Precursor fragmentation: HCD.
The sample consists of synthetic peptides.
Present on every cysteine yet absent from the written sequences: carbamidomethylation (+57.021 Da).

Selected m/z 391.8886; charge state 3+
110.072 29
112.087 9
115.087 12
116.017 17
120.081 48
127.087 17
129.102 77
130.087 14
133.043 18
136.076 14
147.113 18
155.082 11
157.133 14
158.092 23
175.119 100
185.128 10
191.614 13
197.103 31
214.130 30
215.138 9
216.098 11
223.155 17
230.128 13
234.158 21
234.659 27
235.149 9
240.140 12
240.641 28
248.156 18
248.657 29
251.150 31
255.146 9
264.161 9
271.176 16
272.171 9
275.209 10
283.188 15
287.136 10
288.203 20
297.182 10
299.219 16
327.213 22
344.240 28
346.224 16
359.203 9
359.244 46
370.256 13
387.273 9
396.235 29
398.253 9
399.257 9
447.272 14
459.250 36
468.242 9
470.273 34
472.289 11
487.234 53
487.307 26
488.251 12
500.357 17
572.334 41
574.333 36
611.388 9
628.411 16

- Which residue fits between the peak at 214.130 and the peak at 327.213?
  Taking the difference yields 113.083, in agreement with leucine or isoleucine (L/I), residue mass 113.084.

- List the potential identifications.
  GRLCLSQALR
Assignment confidence: 0.99
Lower-ranked matches: none

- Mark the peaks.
  y1 (175.119) | y3 (359.244) | y5 (574.333) | y4-NH3 (470.273) | b2-NH3 (197.103) | b2 (214.130) | y1-NH3 (158.092) | b3 (327.213) | y2 (288.203) | C(cam) immonium (133.043) | y2-NH3 (271.176) | a3 (299.219) | int SQA (287.136) | R-NH3 immonium (112.087)

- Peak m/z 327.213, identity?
  m/z 327.213: b3, the first 3 residues (GRL), charge 1+.

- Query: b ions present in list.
  b2 and b3.

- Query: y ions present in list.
  y1, y2, y3 and y5.